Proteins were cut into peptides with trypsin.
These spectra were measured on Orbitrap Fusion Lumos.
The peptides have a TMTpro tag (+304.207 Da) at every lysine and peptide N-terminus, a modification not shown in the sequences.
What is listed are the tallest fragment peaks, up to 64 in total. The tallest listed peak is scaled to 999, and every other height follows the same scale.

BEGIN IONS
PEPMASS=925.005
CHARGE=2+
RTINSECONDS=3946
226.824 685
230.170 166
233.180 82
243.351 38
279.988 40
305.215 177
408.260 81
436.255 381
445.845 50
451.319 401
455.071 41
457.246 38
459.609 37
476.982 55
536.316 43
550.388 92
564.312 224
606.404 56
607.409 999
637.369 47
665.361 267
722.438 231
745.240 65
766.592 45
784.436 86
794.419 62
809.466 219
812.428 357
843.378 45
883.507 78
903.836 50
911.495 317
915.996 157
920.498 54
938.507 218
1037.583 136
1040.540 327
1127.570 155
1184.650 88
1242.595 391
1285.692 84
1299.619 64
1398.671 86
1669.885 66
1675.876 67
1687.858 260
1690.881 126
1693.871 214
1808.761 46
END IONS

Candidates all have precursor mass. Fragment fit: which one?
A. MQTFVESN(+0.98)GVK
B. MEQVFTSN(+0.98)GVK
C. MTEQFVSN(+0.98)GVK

A, sequence MQTFVESN(+0.98)GVK.

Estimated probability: 99%
Ion assignments: y3 (607.409); y1 (451.319); b8 (1242.595); b1 (436.255); b4 (812.428); b6 (1040.540); b5 (911.495); b3 (665.361); y4 (722.438); b2 (564.312); y5 (809.466); y6 (938.507); tag ion (305.215); parent-H2O²⁺ (915.996); b7 (1127.570); y7 (1037.583); y2 (550.388); y8 (1184.650); a4 (784.436); y9 (1285.692); a1 (408.260); a5 (883.507); b9 (1299.619); b4-H2O (794.419); y6-H2O (920.498); a3 (637.369); a2 (536.316)